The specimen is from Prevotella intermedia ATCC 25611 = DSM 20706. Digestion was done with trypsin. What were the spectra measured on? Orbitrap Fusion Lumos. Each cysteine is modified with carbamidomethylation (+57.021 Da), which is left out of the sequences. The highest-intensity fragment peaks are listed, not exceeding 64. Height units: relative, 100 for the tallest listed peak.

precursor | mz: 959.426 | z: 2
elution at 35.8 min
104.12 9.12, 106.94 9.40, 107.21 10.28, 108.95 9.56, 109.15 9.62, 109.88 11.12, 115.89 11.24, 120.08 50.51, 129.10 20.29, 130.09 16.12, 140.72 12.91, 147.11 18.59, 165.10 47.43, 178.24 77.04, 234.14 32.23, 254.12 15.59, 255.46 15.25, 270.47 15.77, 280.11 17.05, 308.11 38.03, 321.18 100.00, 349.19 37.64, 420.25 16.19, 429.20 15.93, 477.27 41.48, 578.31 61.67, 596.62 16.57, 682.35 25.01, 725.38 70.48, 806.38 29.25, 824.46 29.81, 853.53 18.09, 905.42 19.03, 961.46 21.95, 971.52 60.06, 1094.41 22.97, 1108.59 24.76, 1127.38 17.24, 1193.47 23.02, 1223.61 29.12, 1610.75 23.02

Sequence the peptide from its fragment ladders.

The uncharged mass of the precursor at m/z 959.426 (2+) is 1916.837 Da.

y ladder (C-terminus first), start = water + proton (19.018):
y1 147.11: +128.09 = K
y2 234.14: +87.03 = S
y3 321.18: +87.04 = S
y4 420.25: +99.07 = V
y5 477.27: +57.02 = G
y6 578.31: +101.04 = T
y7 725.38: +147.07 = F
y8 824.46: +99.08 = V
y9 971.52: +147.06 = F
y10 1108.59: +137.07 = H
y11 1223.61: +115.02 = a gap consistent with D
y? 1610.75: +387.14 = a gap, not read here
The gap from the last y ion to the whole peptide (MH+) is 307.09, which corresponds to tentatively C(+57.02) + F, order unknown

In the b series, reading runs from the N-terminus and begins at a proton (1.007):
b2 308.11: +307.10 = tentatively C(+57.02) + F, order unknown
b? 1094.41: +786.30 = a gap, not read here
b? 1193.47: +99.06 = V

Reading, N- to C-terminus: [307.10 Da][387.14 Da][115.02 Da]HFVFTGVSSK (unresolved stretches are given as masses).

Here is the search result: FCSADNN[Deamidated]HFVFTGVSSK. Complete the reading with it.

- FC[Carbamidomethyl]: calculated 307.099, observed 307.10
- SADN: calculated 387.139, observed 387.14
- N[Deamidated]: calculated 115.027, observed 115.02
Its calculated mass is 1916.836 Da, and the precursor gives 1916.837.

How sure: good, 85%
Could also be: FCSADN[Deamidated]NHFVFTGVSSK - speculative, 10%
Fragment annotation for the leading candidate: {"imm(F)": 120.08, "y1-H2O": 129.10, "y1-NH3": 130.09, "y1": 147.11, "y2": 234.14, "a2": 280.11, "b2": 308.11, "y3": 321.18, "y4": 420.25, "y5": 477.27, "y6": 578.31, "y7": 725.38, "y8": 824.46, "y9": 971.52, "b9": 1094.41, "y10": 1108.59, "b10": 1193.47, "y11": 1223.61, "y15": 1610.75}